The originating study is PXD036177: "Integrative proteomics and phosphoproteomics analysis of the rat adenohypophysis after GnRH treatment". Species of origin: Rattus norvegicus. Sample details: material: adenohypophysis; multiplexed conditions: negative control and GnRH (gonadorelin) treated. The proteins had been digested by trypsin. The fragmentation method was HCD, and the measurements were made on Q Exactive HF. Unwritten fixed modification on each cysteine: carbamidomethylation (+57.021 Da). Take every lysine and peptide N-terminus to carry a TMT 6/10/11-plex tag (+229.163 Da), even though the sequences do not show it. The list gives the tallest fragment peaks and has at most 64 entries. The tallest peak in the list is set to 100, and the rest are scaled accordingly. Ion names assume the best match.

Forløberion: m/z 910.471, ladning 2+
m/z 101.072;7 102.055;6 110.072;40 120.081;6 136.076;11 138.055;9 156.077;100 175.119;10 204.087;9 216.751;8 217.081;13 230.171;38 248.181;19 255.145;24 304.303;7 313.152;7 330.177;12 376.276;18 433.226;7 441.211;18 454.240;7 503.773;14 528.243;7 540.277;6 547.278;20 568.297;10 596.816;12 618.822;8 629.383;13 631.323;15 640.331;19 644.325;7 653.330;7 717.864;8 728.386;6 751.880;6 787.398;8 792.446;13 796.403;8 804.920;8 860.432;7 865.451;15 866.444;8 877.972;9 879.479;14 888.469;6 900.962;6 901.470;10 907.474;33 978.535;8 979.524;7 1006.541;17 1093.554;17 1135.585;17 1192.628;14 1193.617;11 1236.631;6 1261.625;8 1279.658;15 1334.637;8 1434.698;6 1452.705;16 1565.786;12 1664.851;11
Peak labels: imm. E at 102.055, imm. H at 110.072, imm. Y at 136.076, y1 at 156.077, cleaved tag at 230.171, y2 at 255.145, b4 at 629.383, b5 at 792.446, a6 at 879.479, precursor-H2O^2+ at 901.470, b6 at 907.474, b7 at 1006.541, b8 at 1135.585, b9 at 1236.631, b11-H2O at 1434.698, b11 at 1452.705, b12 at 1565.786, b13 at 1664.851
Top candidate: TANLYDVETSELVH, 99%
Modified residues: only the fixed ones
Chemical formula: C77[13C]4H127N18[15N]O28
Theoretical neutral mass: 1818.9202 Da
Intensity explained: 45%
Backbone bonds with an ion: 9 of 13
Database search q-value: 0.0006
Organism: Rattus norvegicus
Observed mass: 1818.927 Da
Cleavage: one end was not made by the enzyme